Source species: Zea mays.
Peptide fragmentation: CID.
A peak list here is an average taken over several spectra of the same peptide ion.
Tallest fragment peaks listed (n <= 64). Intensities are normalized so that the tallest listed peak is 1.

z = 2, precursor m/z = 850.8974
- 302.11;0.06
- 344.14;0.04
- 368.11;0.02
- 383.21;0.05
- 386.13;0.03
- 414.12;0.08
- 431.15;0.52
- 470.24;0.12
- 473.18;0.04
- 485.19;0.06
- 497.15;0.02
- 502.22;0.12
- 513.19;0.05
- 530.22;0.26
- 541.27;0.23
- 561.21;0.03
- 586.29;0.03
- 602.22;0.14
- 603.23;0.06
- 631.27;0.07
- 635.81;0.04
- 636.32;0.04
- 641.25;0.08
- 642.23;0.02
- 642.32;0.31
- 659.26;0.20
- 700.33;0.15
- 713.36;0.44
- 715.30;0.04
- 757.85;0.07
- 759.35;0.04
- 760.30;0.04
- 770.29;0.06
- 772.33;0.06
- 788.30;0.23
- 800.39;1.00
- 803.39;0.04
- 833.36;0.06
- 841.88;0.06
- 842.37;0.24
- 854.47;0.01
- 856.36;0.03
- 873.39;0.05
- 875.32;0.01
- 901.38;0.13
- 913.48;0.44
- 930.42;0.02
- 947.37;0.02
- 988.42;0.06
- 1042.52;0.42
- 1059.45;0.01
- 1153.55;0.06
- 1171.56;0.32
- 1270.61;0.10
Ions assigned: {"383.21": "y3", "470.24": "y4", "541.27": "y5", "642.32": "y6", "713.36": "y7", "800.39": "y8", "913.48": "y9", "1042.52": "y10", "1171.56": "y11", "586.29": "y11²⁺", "1270.61": "y12", "635.81": "y12²⁺", "700.33": "y13²⁺", "757.85": "y14²⁺", "302.11": "b2", "431.15": "b3", "530.22": "b4", "659.26": "b5", "788.30": "b6", "901.38": "b7", "988.42": "b8", "1059.45": "b9", "1153.55": "y11-H2O", "641.25": "b5-H2O", "770.29": "b6-H2O", "502.22": "a4", "631.27": "a5", "760.30": "a6", "873.39": "a7", "841.88": "p-H2O²⁺", "842.37": "p-NH3²⁺", "344.14": "internal DEV", "473.18": "internal DEVE", "636.32": "y12²⁺ M+1"}
Rank 1: WDEVEELSATASHAR (prob. 99%)
Formula: C72H109N21O27